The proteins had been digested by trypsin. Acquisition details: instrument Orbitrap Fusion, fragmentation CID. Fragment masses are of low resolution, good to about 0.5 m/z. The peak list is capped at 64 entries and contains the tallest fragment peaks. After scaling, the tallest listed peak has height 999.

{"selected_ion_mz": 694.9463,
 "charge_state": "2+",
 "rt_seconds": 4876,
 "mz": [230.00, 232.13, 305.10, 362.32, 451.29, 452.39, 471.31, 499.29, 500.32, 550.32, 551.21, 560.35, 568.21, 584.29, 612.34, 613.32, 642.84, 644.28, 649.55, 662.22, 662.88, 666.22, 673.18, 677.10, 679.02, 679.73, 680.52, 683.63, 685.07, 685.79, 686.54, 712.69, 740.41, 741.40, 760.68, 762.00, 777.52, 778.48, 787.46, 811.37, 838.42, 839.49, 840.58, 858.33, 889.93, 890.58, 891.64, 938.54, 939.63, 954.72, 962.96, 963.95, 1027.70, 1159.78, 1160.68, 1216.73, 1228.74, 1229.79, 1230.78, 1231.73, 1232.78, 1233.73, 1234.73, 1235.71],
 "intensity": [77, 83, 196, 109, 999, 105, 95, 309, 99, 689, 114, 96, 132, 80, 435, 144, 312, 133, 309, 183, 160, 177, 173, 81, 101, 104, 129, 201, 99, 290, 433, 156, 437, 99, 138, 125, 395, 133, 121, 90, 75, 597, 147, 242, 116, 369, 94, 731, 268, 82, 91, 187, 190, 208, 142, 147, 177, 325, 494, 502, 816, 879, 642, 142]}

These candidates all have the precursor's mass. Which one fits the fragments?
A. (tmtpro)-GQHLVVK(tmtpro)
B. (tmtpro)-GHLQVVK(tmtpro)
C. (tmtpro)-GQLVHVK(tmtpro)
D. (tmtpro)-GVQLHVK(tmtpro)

(tmtpro)-GHLQVVK(tmtpro) (B). Matched b and y ion counts: 8 for A, 12 for B, 6 for C and 6 for D.

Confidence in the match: near certain, 99%
Assigned peaks: {"b1": 362.32, "y1": 451.29, "y1 M+1": 452.39, "a2": 471.31, "b2": 499.29, "b2 M+1": 500.32, "y2": 550.32, "y2 M+1": 551.21, "a3": 584.29, "b3": 612.34, "b3 M+1": 613.32, "y3": 649.55, "precursor-H2O^2": 685.79, "b4": 740.41, "b4 M+1": 741.40, "y4": 777.52, "y4 M+1": 778.48, "b5": 839.49, "b5 M+1": 840.58, "y5": 890.58, "y5 M+1": 891.64, "b6": 938.54, "b6 M+1": 939.63, "y6": 1027.70}